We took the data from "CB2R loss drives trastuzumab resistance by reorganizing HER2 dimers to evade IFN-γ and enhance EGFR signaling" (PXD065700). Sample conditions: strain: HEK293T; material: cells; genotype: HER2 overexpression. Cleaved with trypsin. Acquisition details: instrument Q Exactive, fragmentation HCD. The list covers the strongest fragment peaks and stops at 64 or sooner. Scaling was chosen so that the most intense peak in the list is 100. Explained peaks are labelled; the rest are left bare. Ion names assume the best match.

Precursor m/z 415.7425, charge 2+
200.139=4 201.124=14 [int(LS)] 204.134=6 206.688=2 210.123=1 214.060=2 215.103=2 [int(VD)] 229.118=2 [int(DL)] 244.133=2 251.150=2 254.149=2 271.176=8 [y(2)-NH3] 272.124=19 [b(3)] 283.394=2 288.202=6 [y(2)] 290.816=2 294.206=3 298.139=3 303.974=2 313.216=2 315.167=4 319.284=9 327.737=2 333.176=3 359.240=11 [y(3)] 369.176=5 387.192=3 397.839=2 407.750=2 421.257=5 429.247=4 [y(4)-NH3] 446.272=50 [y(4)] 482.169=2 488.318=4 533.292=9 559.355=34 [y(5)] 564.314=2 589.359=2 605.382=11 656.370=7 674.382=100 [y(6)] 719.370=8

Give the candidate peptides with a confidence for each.
GVDLSALR
Confidence in the match: 99%

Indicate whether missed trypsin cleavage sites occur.
None present.

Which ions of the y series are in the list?
y2, y3, y4, y5 and y6.

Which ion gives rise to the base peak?
m/z 674.382 represents y(6), namely the last 6 residues (DLSALR), charge 1+.